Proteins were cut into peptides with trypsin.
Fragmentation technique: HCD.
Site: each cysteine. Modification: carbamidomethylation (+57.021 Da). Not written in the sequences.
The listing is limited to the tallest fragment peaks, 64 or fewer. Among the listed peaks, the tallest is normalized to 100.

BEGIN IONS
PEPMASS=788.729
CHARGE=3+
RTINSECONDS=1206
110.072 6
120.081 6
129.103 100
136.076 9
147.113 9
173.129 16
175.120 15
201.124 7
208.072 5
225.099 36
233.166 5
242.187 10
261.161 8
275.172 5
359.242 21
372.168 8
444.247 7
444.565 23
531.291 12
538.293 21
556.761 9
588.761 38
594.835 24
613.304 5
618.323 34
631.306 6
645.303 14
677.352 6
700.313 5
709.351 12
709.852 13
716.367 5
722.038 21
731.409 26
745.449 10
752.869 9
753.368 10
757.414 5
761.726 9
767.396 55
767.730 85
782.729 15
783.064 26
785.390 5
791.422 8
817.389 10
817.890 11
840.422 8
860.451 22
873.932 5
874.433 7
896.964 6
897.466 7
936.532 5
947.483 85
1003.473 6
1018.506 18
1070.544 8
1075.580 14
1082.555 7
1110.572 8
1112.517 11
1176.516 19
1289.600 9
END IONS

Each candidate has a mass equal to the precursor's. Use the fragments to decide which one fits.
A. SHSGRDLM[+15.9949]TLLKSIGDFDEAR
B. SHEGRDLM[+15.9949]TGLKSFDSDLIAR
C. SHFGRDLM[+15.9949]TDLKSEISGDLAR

Answer: C
b and y ions that find a matching peak: 4 for A, 6 for B and 23 for C.

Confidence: 0.99
Peaks accounted for:
mz,ion
110.072,immonium H
120.081,immonium F
173.129,int(IS-28)
175.120,y1
201.124,int(IS)
225.099,b2
242.187,int(LK)
359.242,y3
372.168,b3
444.247,int(DLKS)
531.291,y5
538.293,y10^2
588.761,b10^2
594.835,y11^2
618.323,y6
645.303,b11^2
700.313,b6
709.351,b12^2
709.852,b12^2 isotope
731.409,y7
752.869,b13^2
753.368,b13^2 isotope
767.396,precursor-64^3
767.730,precursor-64^3 isotope
782.729,precursor-18^3
783.064,precursor-18^3 isotope
817.389,b14^2
817.890,b14^2 isotope
860.451,y8
873.932,b15^2
874.433,b15^2 isotope
947.483,y9
1003.473,b18^2
1070.544,y19^2
1075.580,y10
1112.517,b10-64
1176.516,b10
1289.600,b11